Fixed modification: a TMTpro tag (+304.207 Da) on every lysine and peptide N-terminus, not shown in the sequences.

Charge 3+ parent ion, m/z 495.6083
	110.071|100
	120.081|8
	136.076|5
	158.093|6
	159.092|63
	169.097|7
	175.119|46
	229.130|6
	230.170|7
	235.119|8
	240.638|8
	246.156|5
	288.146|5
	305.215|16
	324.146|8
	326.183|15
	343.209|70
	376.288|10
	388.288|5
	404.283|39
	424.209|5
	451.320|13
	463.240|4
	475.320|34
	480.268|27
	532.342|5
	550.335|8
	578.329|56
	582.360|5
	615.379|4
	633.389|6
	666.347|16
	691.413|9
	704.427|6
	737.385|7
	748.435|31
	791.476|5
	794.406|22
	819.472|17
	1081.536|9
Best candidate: VACIGAWHPAR (firm)
Modifications: only the fixed ones
Formula: C61[13C]7H106N18[15N]2O15S
Matched intensity: 90%
Bonds covered: 10 of 10
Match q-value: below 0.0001
Observed mass: 1483.803 Da
Assignments: 110.071 -> immonium H; 343.209 -> y3; 159.092 -> immonium W; 578.329 -> b3; 175.119 -> y1; 404.283 -> b1; 475.320 -> b2; 748.435 -> b5; 480.268 -> y4; 794.406 -> y7; 819.472 -> b6; 305.215 -> cleaved tag; 666.347 -> y5; 326.183 -> y3-NH3; 376.288 -> a1; 691.413 -> b4; 1081.536 -> y10; 240.638 -> y4 2+; 235.119 -> int. HP; 324.146 -> int. WH; 550.335 -> a3; 737.385 -> y6; 169.097 -> int. PA; 158.093 -> y1-NH3; 229.130 -> y2-NH3; 791.476 -> a6; 246.156 -> y2; 463.240 -> y4-NH3

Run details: The sample comes from Homo sapiens. LNCaP nuclear lysates treated with RNA ligands; SPROX, TPP or triple helix pulldown; iFASP digestion, TMT 16-plex labelling, offline C18 cleanup; LC-MS/MS on Orbitrap Exploris 480. Sample details: strain: LNCaP; material: nuclear lysate. Proteolytic enzyme: trypsin. Measured on Orbitrap Exploris 480 (HCD).